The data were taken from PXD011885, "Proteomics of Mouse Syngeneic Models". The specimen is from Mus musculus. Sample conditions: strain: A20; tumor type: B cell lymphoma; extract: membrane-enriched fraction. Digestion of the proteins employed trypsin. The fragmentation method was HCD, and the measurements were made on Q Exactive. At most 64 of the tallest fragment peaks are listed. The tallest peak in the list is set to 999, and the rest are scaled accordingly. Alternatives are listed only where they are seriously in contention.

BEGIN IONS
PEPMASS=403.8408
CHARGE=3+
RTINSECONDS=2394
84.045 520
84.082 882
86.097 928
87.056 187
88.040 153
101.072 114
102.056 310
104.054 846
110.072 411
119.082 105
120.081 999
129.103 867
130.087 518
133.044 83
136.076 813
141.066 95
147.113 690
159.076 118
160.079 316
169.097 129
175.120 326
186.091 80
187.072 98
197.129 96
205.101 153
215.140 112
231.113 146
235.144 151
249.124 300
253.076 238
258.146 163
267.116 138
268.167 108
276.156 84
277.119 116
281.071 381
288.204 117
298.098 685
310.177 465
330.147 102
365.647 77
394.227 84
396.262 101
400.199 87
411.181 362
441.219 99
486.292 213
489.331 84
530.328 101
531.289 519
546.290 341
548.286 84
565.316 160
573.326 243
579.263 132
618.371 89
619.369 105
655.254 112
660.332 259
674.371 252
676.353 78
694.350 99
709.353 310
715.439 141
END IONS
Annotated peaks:
84.045 imm. E-H2O
84.082 imm. K-NH3
86.097 imm. L/I
87.056 imm. N
88.040 imm. D
102.056 imm. E
104.054 imm. M
110.072 imm. H
129.103 y1-H2O
130.087 y1-NH3
133.044 a1
136.076 imm. Y
147.113 y1
267.116 y6 3+
298.098 b2
310.177 y2
411.181 b3
441.219 y3
655.254 b5
Putative peptide: C[Carbamidomethyl]HLEDNMYK
How sure: very strong
Mods: carbamidomethylation on C1 | Molecular formula: C50H76N14O17S2 | Calculated mass: 1208.4954 Da | Matched intensity: 53% | Bonds covered: 6 of 8 | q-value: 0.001 | Measured neutral mass: 1208.501 Da | Stretches of unproven order: C1-H2, E4-D5